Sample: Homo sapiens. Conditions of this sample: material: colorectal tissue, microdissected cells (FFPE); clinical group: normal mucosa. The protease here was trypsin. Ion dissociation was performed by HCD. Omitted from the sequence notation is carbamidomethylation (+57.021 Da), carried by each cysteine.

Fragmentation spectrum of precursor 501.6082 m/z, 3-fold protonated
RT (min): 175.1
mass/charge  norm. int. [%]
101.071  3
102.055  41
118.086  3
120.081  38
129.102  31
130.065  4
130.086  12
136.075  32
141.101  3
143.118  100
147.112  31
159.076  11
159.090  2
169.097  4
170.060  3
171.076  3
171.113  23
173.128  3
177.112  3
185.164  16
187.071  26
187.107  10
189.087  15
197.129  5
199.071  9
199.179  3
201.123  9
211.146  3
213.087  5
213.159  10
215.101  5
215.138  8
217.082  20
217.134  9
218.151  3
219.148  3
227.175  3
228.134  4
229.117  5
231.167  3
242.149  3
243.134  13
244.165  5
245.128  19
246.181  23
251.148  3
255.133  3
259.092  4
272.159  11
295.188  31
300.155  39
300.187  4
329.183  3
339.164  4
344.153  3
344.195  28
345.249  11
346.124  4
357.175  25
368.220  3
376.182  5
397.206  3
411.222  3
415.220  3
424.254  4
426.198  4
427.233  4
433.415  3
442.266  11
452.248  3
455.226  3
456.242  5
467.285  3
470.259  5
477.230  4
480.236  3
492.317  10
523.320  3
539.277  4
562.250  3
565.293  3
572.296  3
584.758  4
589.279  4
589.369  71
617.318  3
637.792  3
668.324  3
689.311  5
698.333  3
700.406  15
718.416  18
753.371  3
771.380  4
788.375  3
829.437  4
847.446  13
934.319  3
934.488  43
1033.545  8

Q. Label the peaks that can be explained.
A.
mz,ion
143.12,a2
589.37,y5
934.49,y8
102.06,immonium E
300.16,internal-IGE
120.08,immonium F
295.19,y5²⁺
129.10,y1-H2O
147.11,y1
344.20,internal-PFV
187.07,internal-GE
357.18,b4
171.11,b2
246.18,y2
217.08,internal-SE
245.13,internal-PF
718.42,y6
185.16,internal-LV-CO
700.41,y6-H2O
189.09,internal-SE-CO
847.45,y7
243.13,internal-EL
130.09,y1-NH3
345.25,y3
442.27,a5
159.08,internal-GE-CO
213.16,internal-LV
187.11,internal-VS
492.32,y4
217.13,internal-PF-CO
199.07,internal-SE-H2O
1033.55,y9
215.14,internal-EL-CO
470.26,b5
339.16,b4-H2O
346.12,internal-SEE
259.09,internal-EE
228.13,b3
169.10,internal-VS-H2O
829.44,y7-H2O
452.25,b5-H2O
329.18,a4
173.13,y3²⁺

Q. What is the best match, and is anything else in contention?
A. GIGELVSEEPFVVK [firm]

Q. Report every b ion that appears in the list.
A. b2, b3, b4 and b5.

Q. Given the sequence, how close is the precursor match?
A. Expected m/z 501.6082; deviation 0.0 ppm.

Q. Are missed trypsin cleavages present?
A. The peptide contains none.

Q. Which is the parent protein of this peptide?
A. Exonuclease 3'-5' domain-containing protein 2 (EXD2, Q9NVH0), residues 383 to 396.